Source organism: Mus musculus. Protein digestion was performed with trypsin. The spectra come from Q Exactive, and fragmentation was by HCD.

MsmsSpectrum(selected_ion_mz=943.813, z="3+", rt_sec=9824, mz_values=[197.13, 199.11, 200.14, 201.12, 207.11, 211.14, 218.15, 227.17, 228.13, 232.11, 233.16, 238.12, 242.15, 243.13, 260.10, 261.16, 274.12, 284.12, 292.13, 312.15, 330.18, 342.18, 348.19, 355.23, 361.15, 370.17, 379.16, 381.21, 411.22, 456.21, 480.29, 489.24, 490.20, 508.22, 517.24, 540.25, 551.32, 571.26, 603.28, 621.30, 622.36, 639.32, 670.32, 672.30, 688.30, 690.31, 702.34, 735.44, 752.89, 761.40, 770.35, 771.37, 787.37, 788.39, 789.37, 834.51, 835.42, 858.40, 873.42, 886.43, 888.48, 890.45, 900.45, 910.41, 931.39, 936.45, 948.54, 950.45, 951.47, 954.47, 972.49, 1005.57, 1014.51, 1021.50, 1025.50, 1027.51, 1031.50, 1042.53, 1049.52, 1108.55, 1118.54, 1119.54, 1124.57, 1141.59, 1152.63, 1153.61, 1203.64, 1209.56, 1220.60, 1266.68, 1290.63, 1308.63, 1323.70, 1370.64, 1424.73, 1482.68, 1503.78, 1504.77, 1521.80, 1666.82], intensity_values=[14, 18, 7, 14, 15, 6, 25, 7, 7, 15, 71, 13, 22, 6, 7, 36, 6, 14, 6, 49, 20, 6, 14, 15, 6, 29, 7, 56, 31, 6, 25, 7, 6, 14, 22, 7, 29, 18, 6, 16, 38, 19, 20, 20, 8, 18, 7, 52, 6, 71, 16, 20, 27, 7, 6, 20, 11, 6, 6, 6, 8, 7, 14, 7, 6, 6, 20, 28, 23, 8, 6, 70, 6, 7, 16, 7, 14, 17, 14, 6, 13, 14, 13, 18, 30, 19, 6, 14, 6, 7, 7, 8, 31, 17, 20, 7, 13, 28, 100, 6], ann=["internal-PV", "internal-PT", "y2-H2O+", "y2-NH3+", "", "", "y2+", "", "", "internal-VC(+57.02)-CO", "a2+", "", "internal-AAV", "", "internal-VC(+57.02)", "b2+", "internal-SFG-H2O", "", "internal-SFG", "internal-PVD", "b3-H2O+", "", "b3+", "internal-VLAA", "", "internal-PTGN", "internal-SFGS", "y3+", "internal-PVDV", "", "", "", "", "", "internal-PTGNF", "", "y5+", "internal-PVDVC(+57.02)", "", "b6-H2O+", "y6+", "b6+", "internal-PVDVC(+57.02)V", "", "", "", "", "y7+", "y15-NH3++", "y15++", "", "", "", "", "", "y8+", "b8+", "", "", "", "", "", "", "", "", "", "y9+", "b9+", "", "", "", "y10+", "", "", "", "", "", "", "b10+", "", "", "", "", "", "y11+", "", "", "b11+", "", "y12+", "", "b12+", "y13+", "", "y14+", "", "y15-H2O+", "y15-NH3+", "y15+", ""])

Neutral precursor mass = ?
That works out to 2828.417 Da: (m/z − 1.00728) × 3.

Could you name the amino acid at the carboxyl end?
Lysine [K].

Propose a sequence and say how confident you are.
FISFGSPVDVC(+57.02)VPTGNFGNVLAAVYAK
P(correct): 99%

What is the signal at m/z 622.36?
The ion at m/z 622.36 is y6+, corresponding to the last 6 residues (AAVYAK), charge 1+.

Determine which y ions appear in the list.
y2, y3, y5, y6, y7, y8, y9, y10, y11, y12, y13, y14 and y15.